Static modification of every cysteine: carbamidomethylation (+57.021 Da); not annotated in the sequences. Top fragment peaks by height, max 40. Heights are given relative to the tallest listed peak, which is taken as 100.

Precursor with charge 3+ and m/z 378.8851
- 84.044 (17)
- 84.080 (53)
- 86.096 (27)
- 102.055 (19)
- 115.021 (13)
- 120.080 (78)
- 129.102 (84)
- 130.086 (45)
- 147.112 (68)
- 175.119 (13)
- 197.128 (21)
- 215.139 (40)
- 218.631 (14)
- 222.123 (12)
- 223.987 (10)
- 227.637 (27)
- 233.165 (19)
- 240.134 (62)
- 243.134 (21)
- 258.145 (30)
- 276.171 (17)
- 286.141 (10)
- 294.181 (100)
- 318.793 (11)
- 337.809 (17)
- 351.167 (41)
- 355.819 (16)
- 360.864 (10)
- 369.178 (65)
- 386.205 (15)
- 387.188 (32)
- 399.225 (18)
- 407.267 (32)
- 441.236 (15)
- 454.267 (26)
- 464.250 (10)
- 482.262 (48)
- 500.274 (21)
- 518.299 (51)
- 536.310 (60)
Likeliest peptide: EKEIVELFK
Match confidence: almost certain, 99%
Precursor mass error: +0.2 ppm; Intensity explained: 75%; Bond coverage: 7 of 8; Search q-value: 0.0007; Neutral mass: 1133.633 Da
Interpreted peaks: 147.112 = y1, 294.181 = y2, 407.267 = y3, 536.310 = y4, 258.145 = b2, 387.188 = b3, 500.274 = b4, 129.102 = y1-18, 130.086 = y1-17, 276.171 = y2-18, 518.299 = y4-18, 240.134 = b2-18, 369.178 = b3-18, 482.262 = b4-18, 102.055 = a1, 215.139 = int. EI-28, 243.134 = int. EI, 84.044 = E-18 immonium, 84.080 = K-17 immonium, 86.096 = L/I immonium, 120.080 = F immonium

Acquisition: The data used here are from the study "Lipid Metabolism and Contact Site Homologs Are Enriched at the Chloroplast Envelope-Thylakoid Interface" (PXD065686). The sample material stems from Lathyrus oleraceus. Sample conditions: material: chloroplast membrane fraction; extract: sucrose gradient membrane fraction, in-gel tryptic digest. Enzymatic digestion was performed using trypsin. MS/MS acquired on Orbitrap Eclipse.